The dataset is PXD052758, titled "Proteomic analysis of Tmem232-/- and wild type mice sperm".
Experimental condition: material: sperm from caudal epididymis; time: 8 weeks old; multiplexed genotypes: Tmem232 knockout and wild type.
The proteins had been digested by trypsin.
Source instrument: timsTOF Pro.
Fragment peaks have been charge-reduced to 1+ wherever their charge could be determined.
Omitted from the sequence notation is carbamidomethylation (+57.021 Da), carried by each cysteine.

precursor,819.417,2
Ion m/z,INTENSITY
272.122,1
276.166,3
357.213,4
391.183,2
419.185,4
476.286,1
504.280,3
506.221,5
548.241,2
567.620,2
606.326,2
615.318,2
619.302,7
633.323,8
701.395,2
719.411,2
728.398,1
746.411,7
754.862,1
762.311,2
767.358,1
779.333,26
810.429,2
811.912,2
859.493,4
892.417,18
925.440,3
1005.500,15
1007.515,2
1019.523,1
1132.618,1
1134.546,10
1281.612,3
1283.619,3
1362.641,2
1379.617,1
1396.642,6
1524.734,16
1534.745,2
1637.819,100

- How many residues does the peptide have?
  A total of 13 residues.

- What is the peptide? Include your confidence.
  LKDFELLCLDDTR
How sure: near certain, 99%

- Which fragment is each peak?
  276.166 [y2+], 357.213 [b3+], 476.286 [a4+], 504.280 [b4+], 506.221 [y4+], 615.318 [b5-H2O+], 619.302 [y5+], 633.323 [b5+], 728.398 [b6-H2O+], 746.411 [b6+], 762.311 [y6-NH3+], 779.333 [y6+], 859.493 [b7+], 892.417 [y7+], 1005.500 [y8+], 1019.523 [b8+], 1132.618 [b9+], 1134.546 [y9+], 1281.612 [y10+], 1379.617 [y11-NH3+], 1396.642 [y11+], 1524.734 [y12+], 1637.819 [precursor+]

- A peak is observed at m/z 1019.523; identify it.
  Ion: b8+. m/z: 1019.523. Corresponds to the first 8 residues (LKDFELLC), charge 1+.